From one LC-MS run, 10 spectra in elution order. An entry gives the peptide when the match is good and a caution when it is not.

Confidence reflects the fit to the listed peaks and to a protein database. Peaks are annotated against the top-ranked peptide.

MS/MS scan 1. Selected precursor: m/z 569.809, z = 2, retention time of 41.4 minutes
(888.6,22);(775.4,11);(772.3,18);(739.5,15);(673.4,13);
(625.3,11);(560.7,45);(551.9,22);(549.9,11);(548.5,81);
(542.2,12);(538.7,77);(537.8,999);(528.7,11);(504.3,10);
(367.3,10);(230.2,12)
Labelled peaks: 560.7 is parent-H2O^2 | 673.4 is b5
Likeliest peptide: (+229.16)-SATLASM(+15.99)GR
Match probability: 0.60

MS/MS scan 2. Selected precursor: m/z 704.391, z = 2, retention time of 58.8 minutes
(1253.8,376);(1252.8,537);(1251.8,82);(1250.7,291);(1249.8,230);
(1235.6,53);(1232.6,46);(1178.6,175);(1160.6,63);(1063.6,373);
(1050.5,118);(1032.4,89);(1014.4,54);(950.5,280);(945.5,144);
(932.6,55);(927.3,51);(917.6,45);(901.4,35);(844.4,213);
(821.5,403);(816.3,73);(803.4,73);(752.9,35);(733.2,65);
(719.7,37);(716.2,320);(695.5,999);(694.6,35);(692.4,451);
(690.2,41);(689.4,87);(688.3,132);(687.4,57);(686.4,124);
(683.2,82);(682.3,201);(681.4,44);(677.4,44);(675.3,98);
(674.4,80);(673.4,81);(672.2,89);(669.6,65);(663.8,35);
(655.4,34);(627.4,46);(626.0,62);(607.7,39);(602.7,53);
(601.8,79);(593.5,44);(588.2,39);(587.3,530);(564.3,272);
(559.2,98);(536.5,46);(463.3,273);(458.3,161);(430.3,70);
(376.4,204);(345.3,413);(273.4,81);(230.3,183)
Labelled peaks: 345.3 is b1 | 376.4 is y1 | 430.3 is a2 | 458.3 is b2 | 463.3 is y2 | 559.2 is a3 | 564.3 is y3 | 587.3 is b3 | 588.2 is b3 iso1 | 675.3 is y4-NH3 | 692.4 is y4 | 695.5 is parent-H2O^2 | 803.4 is y5-H2O | 821.5 is y5 | 844.4 is b5 | 917.6 is a6 | 932.6 is y6-H2O | 945.5 is b6 | 950.5 is y6 | 1014.4 is b7-H2O | 1032.4 is b7 | 1063.6 is y7
Likeliest peptide: (+229.16)-DLEEQTSK(+229.16)
Match probability: 0.99

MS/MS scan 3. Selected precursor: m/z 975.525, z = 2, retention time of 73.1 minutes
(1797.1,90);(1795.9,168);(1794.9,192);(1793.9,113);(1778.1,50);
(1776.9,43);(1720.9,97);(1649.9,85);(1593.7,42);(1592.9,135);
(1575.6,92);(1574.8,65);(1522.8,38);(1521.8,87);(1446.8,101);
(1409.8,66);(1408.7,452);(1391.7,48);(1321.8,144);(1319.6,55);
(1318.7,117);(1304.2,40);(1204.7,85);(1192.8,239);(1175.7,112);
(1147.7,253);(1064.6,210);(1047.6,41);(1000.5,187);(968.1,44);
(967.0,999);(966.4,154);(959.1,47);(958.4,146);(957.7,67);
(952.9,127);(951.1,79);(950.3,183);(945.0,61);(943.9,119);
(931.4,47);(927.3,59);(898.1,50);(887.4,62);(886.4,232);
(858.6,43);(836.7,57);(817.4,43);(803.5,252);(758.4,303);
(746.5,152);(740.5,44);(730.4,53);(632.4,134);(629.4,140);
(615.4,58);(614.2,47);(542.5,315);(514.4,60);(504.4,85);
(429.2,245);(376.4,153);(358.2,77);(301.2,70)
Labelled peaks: 301.2 is b1 | 376.4 is y1 | 429.2 is b3 | 504.4 is y2 | 514.4 is a4 | 542.5 is b4 | 615.4 is y3-NH3 | 629.4 is b5 | 632.4 is y3 | 730.4 is a6 | 740.5 is b6-H2O | 746.5 is y4 | 758.4 is b6 | 803.5 is y5 | 858.6 is a7 | 886.4 is b7 | 887.4 is b7 iso1 | 950.3 is y6 | 966.4 is parent-H2O^2 | 1000.5 is b8 | 1047.6 is y7-NH3 | 1064.6 is y7 | 1147.7 is b9 | 1175.7 is y8-NH3 | 1192.8 is y8 | 1204.7 is b10 | 1318.7 is b11 | 1319.6 is b11 iso1 | 1321.8 is y9 | 1391.7 is y10-NH3 | 1408.7 is y10 | 1409.8 is y10 iso1 | 1446.8 is b12 | 1521.8 is y11 | 1522.8 is y11 iso1 | 1592.9 is y12 | 1593.7 is y12 iso1 | 1649.9 is y13
Likeliest peptide: (+229.16)-AGAISEQNFGNQQK(+229.16)
Match probability: 0.99

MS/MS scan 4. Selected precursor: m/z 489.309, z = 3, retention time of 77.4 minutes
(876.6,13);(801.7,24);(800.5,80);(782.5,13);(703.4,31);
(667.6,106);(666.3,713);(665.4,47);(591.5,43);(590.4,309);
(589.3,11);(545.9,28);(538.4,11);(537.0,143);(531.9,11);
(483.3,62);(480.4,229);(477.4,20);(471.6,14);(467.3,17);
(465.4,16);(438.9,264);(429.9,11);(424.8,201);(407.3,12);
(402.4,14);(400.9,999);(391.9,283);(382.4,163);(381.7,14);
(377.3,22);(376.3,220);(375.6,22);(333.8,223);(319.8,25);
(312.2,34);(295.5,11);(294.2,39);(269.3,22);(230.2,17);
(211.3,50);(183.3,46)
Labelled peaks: 269.3 is b3^2 | 333.8 is b4^2 | 376.3 is y1 | 377.3 is y1 iso1 | 382.4 is b5^2 | 391.9 is y5-H2O^2 | 400.9 is y5^2 | 438.9 is b6^2 | 480.4 is b7-H2O^2 | 483.3 is parent-H2O^3 | 537.0 is b8-H2O^2 | 545.9 is b8^2 | 590.4 is y3 | 591.5 is y3 iso1 | 666.3 is b4 | 703.4 is y4 | 800.5 is y5 | 801.7 is y5 iso1
Likeliest peptide: (+229.16)-GHLEPLTIK(+229.16)
Match probability: 0.99

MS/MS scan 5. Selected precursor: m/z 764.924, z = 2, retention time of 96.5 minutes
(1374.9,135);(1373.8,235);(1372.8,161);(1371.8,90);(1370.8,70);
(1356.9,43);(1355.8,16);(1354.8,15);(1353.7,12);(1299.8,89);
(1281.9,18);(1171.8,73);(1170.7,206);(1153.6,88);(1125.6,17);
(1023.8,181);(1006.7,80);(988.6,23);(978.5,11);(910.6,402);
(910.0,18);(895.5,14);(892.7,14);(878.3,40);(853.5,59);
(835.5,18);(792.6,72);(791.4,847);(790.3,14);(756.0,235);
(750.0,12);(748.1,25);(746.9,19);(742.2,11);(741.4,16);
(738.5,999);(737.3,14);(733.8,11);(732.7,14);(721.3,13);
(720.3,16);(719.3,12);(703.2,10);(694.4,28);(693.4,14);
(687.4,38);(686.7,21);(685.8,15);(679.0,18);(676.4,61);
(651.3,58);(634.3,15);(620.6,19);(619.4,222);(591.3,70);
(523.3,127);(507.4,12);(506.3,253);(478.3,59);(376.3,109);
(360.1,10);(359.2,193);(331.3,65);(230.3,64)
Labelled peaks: 331.3 is a1 | 359.2 is b1 | 360.1 is b1 iso1 | 376.3 is y1 | 478.3 is a2 | 506.3 is b2 | 507.4 is b2 iso1 | 523.3 is y2 | 591.3 is a3 | 619.4 is b3 | 651.3 is y3 | 676.4 is b4 | 738.5 is y4 | 756.0 is parent-H2O^2 | 791.4 is b5 | 853.5 is y5 | 910.6 is y6 | 988.6 is b7-H2O | 1006.7 is b7 or y7-NH3 | 1023.8 is y7 | 1153.6 is b8 | 1170.7 is y8 | 1171.8 is y8 iso1
Likeliest peptide: (+229.16)-EFIGDSQFK(+229.16)
Match probability: 0.99

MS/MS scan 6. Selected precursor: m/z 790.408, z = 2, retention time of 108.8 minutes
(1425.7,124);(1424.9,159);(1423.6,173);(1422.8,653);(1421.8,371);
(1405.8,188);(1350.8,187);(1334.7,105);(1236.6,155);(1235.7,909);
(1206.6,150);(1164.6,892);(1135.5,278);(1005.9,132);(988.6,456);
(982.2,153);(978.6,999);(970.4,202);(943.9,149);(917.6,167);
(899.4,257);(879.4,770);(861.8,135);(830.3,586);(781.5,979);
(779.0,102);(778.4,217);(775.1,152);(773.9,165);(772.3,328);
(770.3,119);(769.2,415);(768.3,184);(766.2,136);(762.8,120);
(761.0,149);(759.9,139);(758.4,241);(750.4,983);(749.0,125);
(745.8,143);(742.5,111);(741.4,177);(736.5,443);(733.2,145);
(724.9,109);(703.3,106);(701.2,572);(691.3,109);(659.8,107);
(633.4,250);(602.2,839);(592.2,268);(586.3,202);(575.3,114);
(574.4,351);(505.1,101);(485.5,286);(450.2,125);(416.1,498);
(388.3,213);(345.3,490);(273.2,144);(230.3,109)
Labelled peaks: 345.3 is b1 | 388.3 is a2 | 416.1 is b2 | 574.4 is a3 or y5-H2O | 592.2 is y5 | 602.2 is b3 | 701.2 is b4 | 750.4 is y7 | 781.5 is parent-H2O^2 | 830.3 is b5 | 879.4 is y8 | 899.4 is b6-H2O | 917.6 is b6 | 970.4 is b7-H2O | 978.6 is y9 | 988.6 is b7 | 1135.5 is b8 | 1164.6 is y10 | 1206.6 is b9 | 1235.7 is y11 | 1236.6 is y11 iso1 | 1334.7 is b10 | 1405.8 is b11
Likeliest peptide: (+229.16)-DAWVESAFAQAR
Match probability: 0.99

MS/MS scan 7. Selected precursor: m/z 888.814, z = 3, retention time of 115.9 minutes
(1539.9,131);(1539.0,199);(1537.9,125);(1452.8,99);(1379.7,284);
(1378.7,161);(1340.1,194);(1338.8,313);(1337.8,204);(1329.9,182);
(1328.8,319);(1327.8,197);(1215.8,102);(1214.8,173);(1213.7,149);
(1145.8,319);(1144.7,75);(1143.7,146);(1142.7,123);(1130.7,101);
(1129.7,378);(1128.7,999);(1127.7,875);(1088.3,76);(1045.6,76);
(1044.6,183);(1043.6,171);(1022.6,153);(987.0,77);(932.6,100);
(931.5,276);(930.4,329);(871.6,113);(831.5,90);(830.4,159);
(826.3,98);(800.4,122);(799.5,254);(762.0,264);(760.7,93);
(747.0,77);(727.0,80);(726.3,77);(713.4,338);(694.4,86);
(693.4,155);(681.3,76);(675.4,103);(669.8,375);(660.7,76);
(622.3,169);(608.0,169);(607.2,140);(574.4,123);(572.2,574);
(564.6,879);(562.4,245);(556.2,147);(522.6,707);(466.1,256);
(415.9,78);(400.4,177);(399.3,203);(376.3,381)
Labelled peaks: 376.3 is y1 | 415.9 is y5^2 | 522.6 is b9^2 | 564.6 is y8^2 | 572.2 is b10^2 | 574.4 is b4 | 622.3 is y3 | 669.8 is y10^2 | 675.4 is y4-H2O | 693.4 is y4 | 694.4 is y4 iso1 | 726.3 is y11^2 | 760.7 is b14-H2O^2 | 762.0 is y12^2 | 799.5 is b7 | 800.4 is b7 iso1 | 830.4 is y5 | 831.5 is y5 iso1 | 930.4 is b8 | 1043.6 is b9 | 1127.7 is y8 | 1142.7 is b10 | 1213.7 is b11 | 1327.8 is b12 | 1337.8 is y10 | 1537.9 is b14
Likeliest peptide: (+229.16)-SLGSPAGMLVANPIPAEHAMDK(+229.16)
Match probability: 0.99

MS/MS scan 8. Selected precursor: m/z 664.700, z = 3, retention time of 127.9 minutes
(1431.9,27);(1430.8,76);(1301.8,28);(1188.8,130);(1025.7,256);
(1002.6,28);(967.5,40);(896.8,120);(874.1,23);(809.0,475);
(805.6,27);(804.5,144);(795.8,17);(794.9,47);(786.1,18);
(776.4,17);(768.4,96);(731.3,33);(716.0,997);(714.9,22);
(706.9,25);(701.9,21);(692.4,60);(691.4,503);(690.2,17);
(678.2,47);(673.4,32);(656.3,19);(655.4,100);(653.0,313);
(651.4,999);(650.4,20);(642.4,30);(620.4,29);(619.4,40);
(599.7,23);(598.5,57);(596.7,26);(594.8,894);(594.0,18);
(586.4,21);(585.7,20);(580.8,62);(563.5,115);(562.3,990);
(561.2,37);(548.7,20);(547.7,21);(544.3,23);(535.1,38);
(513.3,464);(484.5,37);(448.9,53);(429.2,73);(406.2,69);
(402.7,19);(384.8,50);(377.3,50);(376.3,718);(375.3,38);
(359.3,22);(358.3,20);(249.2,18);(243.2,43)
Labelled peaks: 359.3 is y1-NH3 | 376.3 is y1 | 377.3 is y1 iso1 | 429.2 is b2 | 448.9 is b6^2 | 513.3 is b7^2 | 544.3 is y2-H2O | 562.3 is y2 | 563.5 is y2 iso1 | 594.8 is b8^2 | 642.4 is b9-H2O^2 | 651.4 is b9^2 | 655.4 is b4 | 656.3 is b4 iso1 | 673.4 is y3-H2O | 691.4 is y3 | 692.4 is y3 iso1 | 706.9 is b10-H2O^2 | 716.0 is b10^2 | 768.4 is b5 | 804.5 is y4 | 805.6 is y4 iso1 | 809.0 is b11^2 | 967.5 is y5 | 1025.7 is b7 | 1301.8 is b9 | 1430.8 is b10 | 1431.9 is b10 iso1
Likeliest peptide: (+229.16)-QAPELQEYLEWK(+229.16)
Match probability: 0.99

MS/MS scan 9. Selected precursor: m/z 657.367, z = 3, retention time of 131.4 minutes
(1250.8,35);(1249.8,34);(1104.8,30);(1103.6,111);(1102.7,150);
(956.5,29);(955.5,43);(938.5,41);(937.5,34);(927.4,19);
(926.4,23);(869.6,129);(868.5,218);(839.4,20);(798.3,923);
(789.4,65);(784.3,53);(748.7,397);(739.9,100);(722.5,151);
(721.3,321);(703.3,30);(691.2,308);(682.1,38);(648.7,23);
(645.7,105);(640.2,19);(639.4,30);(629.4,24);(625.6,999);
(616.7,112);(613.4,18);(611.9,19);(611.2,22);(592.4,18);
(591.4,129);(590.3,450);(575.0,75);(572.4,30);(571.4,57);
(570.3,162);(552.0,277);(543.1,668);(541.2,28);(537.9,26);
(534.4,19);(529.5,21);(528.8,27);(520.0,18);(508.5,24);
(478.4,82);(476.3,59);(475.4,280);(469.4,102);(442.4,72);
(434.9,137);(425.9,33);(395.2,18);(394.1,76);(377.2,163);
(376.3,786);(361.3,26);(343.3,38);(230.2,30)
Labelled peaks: 343.3 is b1 | 361.3 is y4^2 | 376.3 is y1 | 377.2 is y1 iso1 | 434.9 is b6^2 or y5^2 | 442.4 is b2 | 469.4 is b7-H2O^2 | 475.4 is y2 | 476.3 is y2 iso1 | 478.4 is b7^2 | 508.5 is y6^2 | 552.0 is y7^2 or b8^2 | 570.3 is b3 | 571.4 is b3 iso1 | 590.3 is y3 | 591.4 is y3 iso1 | 625.6 is b9^2 | 629.4 is a4 | 639.4 is b4-H2O | 691.2 is b10^2 | 703.3 is y4-H2O | 721.3 is y4 | 722.5 is y4 iso1 | 739.9 is b11-H2O^2 or b11-NH3^2 | 748.7 is b11^2 | 798.3 is b12^2 | 868.5 is y5 or b6 | 937.5 is b7-H2O | 938.5 is b7-NH3 | 955.5 is b7 | 956.5 is b7 iso1 | 1102.7 is b8 or y7 | 1249.8 is b9
Likeliest peptide: (+229.16)-LVQSPNSFFMDVK(+229.16)
Match probability: 0.99

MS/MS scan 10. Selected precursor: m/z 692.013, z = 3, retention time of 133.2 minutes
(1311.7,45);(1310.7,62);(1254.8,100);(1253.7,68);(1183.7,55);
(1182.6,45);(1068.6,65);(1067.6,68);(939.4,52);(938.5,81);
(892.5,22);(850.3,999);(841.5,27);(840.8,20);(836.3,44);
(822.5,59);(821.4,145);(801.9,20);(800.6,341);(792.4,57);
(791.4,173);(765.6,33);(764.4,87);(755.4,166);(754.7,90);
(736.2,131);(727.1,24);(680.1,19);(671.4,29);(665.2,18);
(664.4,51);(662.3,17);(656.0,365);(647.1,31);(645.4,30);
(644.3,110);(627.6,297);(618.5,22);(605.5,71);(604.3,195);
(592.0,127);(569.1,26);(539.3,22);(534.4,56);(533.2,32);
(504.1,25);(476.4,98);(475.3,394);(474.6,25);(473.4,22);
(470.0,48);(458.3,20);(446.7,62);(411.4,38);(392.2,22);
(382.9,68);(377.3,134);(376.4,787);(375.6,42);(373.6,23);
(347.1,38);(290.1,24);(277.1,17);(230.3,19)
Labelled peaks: 376.4 is y1 | 377.3 is y1 iso1 | 411.4 is y5^2 | 458.3 is b2 | 475.3 is y2 | 476.4 is y2 iso1 | 534.4 is b7^2 | 592.0 is b8^2 | 604.3 is y3 | 605.5 is y3 iso1 | 627.6 is b9^2 | 644.3 is b4 | 645.4 is b4 iso1 | 656.0 is b10^2 | 736.2 is b11^2 | 764.4 is y4 | 791.4 is b5 | 792.4 is b5 iso1 | 800.6 is b12^2 | 821.4 is y5 | 822.5 is y5 iso1 | 850.3 is b13^2 | 892.5 is y6 | 938.5 is b6 | 939.4 is b6 iso1 | 1067.6 is b7 | 1182.6 is b8 | 1253.7 is b9 | 1310.7 is b10 | 1311.7 is b10 iso1
Likeliest peptide: (+229.16)-DLGEFFEDAGC(+57.02)EVK(+229.16)
Match probability: 0.99

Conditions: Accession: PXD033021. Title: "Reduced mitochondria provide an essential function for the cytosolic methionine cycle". The origin of the sample is Paratrimastix pyriformis. Sample conditions: material: cells; tmt channels: differential centrifugation subcellular fractions (LOPIT). Proteolytic enzyme: trypsin. MS instrument: Orbitrap Fusion | fragmentation: CID. The fragment scans are low resolution (about ±0.5 m/z).